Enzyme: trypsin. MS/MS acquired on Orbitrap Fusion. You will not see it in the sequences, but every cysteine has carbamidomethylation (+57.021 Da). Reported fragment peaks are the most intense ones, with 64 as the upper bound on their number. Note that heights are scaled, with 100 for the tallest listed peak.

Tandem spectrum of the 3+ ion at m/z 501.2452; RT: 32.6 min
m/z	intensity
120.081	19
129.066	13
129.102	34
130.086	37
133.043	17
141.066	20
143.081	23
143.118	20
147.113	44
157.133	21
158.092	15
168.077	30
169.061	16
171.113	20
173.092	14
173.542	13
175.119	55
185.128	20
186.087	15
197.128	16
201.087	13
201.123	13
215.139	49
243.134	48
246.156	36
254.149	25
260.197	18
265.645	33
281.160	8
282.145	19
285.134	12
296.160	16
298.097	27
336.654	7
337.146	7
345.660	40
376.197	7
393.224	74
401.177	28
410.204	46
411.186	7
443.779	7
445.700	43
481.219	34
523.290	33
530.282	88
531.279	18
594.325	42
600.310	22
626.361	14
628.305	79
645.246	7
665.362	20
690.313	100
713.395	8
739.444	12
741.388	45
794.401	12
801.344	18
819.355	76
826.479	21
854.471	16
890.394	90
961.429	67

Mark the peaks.
* 690.313 = y5
* 890.394 = y7
* 530.282 = y4
* 819.355 = y6
* 393.224 = y3
* 961.429 = y8
* 175.119 = y1
* 215.139 = LE-CO internal
* 243.134 = LE internal
* 410.204 = b4-H2O
* 445.700 = y7(2+)
* 594.325 = b6-H2O
* 345.660 = y5(2+)
* 246.156 = y2
* 481.219 = y8(2+)
* 265.645 = y4(2+)
* 523.290 = b5-H2O
* 168.077 = b2-H2O
* 401.177 = y6-H2O(2+)
* 298.097 = CH internal
* 143.081 = AA internal
* 157.133 = LA-CO internal
* 185.128 = LA internal
* 143.118 = GL-CO internal
* 665.362 = b7-H2O
* 171.113 = GL internal
* 282.145 = b3-NH3
* 120.081 = imm. F
* 801.344 = y6-H2O
* 133.043 = imm. C(cam)
* 169.061 = b2-NH3
* 158.092 = a2
* 186.087 = b2
* 173.092 = AE-CO internal
* 201.087 = AE internal
* 794.401 = b8-H2O
* 285.134 = HF internal
* 281.160 = b3-H2O
* 337.146 = y5-NH3(2+)
* 376.197 = y3-NH3
* 411.186 = b4-NH3

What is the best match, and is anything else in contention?
- QGLELAAECHFAR 99%

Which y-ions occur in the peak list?
y1, y2, y3, y4, y5, y6, y7 and y8.